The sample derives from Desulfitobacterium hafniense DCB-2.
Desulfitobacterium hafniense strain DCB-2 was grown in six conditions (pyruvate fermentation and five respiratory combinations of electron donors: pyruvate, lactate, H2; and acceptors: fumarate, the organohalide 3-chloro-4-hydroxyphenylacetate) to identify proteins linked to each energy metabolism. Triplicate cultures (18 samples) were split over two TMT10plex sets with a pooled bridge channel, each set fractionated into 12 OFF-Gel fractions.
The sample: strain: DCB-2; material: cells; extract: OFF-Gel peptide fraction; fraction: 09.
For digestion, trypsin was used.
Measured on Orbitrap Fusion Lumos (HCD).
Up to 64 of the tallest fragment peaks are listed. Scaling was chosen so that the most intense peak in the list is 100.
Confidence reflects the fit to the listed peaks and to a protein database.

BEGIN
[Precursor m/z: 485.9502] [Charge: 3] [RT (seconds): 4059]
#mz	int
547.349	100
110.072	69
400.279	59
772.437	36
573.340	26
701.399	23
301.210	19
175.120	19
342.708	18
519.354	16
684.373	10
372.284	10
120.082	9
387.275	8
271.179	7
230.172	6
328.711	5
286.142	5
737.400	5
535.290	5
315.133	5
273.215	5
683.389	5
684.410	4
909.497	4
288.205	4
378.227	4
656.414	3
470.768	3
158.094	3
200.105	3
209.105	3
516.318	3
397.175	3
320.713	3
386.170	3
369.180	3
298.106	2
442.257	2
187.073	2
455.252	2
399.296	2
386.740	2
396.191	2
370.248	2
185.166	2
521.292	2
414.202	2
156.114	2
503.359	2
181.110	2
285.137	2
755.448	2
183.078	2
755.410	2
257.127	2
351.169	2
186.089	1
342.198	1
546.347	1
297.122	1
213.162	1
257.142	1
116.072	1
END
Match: [+229.1629]-AVFHAQGEVIR [firm, 99%]
Modifications: a TMT 6/10/11-plex tag on the N-terminus
Elemental formula: C63[13C]4H107N18[15N]O17
Precursor mass error: +6.2 ppm
Share of listed intensity explained: 93%
Cleavages seen: 10 of 10
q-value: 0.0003
Observed mass: 1454.829 Da
Peptide ends: one end was not made by the enzyme
Residues the ladder does not order: none
Labelled peaks: 175.120 is y1+; 288.205 is y2+; 387.275 is y3+; 516.318 is y4+; 573.340 is y5+; 701.399 is y6+; 772.437 is y7+; 909.497 is y8+; 455.252 is y8++; 301.210 is b1+; 400.279 is b2+; 547.349 is b3+; 684.410 is b4+; 342.708 is b4++; 755.448 is b5+; 378.227 is b5++; 442.257 is b6++; 470.768 is b7++; 535.290 is b8++; 158.094 is y1-NH3+; 271.179 is y2-NH3+; 370.248 is y3-NH3+; 683.389 is y6-H2O+; 684.373 is y6-NH3+; 342.198 is y6-H2O++; 755.410 is y7-NH3+; 273.215 is a1+; 372.284 is a2+; 519.354 is a3+; 656.414 is a4+; 181.110 is internal HA-CO; 185.166 is internal VI-CO; 186.089 is internal QG; 187.073 is internal GE; 200.105 is internal AQ; 209.105 is internal HA; 213.162 is internal VI; 257.127 is internal AQG; 257.142 is internal FH-CO; 285.137 is internal FH; 286.142 is internal GEV; 297.122 is internal QGE-H2O; 315.133 is internal QGE; 386.170 is internal AQGE; 414.202 is internal QGEV; 110.072 is immonium H; 120.082 is immonium F; 230.172 is intact tag